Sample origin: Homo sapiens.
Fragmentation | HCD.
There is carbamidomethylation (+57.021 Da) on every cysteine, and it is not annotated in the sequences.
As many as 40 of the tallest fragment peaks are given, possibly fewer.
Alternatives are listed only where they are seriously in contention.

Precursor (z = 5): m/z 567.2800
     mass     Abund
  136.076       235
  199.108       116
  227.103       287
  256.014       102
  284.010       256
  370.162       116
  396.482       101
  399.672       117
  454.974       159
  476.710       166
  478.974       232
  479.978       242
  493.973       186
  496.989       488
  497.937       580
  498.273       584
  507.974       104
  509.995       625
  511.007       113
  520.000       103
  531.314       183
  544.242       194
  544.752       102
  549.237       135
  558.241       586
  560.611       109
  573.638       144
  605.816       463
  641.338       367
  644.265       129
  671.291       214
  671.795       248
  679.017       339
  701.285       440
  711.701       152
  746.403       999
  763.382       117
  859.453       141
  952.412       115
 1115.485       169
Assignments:
531.31	y5
605.82	y12^2
641.34	y13^2 +A
746.40	y15^2 +PL
497.94	y15^3
859.45	y17^2 +PE
679.02	y20^3 +PGY
644.27	b6
701.29	b7 +G
399.67	b8^2 +P
952.41	b10 +PG
476.71	b10^2
1115.49	b11 +Y
558.24	b11^2
671.29	b13^2 +PE
549.24	b11-H2O^2
199.11	internal PE-CO
227.10	internal PE
544.24	internal PGYPE
136.08	immonium Y
498.27	y15^3+i
671.80	b13^2+i
Best candidate: GGREDEGPPGYPEPLAPGHGSPFPSLSK
Estimated probability: 0.90
Lower-ranked matches: none close
PTMs: none
Formula: C126H186N34O41
Precursor mass error: +4.3 ppm
Bonds covered: 9 of 27
Organism: Homo sapiens
Precursor neutral mass: 2831.364 Da
Stretches of unproven order: G1-E6, P9-G10, P12-E13, P14-L15, P17-F23, P24-K28